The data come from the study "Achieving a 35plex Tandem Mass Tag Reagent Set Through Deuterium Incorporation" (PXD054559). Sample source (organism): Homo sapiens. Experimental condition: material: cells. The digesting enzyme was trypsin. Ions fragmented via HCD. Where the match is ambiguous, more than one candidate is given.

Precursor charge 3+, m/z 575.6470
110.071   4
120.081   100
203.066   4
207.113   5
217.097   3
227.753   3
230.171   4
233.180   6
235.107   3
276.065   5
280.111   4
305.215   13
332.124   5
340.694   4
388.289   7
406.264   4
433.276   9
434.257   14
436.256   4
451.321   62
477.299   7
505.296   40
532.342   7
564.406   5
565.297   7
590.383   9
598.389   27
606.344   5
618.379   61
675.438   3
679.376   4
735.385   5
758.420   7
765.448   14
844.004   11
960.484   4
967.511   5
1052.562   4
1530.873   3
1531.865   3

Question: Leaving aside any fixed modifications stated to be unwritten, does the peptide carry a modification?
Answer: Reportable modification: yes; a TMTpro tag on the N-terminus, carbamidomethylation on C7 and a TMTpro tag on K9.

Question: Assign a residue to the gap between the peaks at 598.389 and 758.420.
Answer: A difference of 160.031 is observed; it matches cysteine (C) with carbamidomethylation, residue mass 160.031.

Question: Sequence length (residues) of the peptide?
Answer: Number of residues: 9.

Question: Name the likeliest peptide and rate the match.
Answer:
- [TMTpro]-EAIFSDC[Carbamidomethyl]FK[TMTpro] - almost certain

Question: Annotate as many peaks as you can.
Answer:
immonium F: 120.081
internal SD: 203.066
internal FS-CO: 207.113
internal FS-H2O: 217.097
internal FS: 235.107
internal DC[Carbamidomethyl]: 276.065
whole tag: 305.215
a1: 406.264
b1: 434.257
y1: 451.321
a2: 477.299
b2: 505.296
a3: 590.383
y2: 598.389
b3: 618.379
y3: 758.420
b4: 765.448
y5: 960.484
b6: 967.511